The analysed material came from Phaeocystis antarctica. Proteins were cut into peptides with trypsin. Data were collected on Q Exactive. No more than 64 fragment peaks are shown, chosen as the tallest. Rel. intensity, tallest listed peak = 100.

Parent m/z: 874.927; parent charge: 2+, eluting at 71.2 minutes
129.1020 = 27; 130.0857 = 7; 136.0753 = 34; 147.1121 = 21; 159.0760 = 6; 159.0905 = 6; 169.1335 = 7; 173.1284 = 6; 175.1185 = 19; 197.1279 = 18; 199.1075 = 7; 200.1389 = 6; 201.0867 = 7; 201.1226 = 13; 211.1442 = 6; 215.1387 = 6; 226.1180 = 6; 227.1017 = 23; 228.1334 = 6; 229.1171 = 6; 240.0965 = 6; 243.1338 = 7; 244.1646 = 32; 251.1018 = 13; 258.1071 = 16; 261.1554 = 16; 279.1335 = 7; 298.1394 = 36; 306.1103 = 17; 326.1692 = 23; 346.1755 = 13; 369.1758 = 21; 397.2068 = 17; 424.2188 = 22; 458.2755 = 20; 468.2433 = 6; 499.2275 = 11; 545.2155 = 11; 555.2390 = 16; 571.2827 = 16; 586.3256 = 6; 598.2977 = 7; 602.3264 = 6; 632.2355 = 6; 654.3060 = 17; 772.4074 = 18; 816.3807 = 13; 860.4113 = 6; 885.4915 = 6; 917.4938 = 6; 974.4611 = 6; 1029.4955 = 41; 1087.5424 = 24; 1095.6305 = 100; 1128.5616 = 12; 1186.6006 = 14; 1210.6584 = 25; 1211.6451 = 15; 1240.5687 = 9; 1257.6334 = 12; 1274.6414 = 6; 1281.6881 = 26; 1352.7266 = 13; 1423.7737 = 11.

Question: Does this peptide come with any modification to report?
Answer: Yes, it bears oxidation on M3 and carbamidomethylation on C11.

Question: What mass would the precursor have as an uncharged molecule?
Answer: 1747.839 Da, the result of (m/z minus 1.00728) times 2.

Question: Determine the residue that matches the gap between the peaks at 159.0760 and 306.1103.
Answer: Peak-to-peak difference 147.0343; matches methionine (M) with oxidation, residue mass 147.0354.

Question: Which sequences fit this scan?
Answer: TGM(+15.99)WAVLNEEC(+57.02)VVPK - probable, 90%

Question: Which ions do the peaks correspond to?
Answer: y(1) (147.1121), y(2) (244.1646), y(5) (602.3264), y(7) (860.4113), y(8) (974.4611), y(9) (1087.5424), y(10) (1186.6006), y(11) (1257.6334), b(2) (159.0760), b(3) (306.1103), y(1)-H2O (129.1020), y(1)-NH3 (130.0857), b(5)-CH4SO (499.2275), b(5)-H2O (545.2155), b(6)-CH4SO (598.2977), W immonium (159.0905)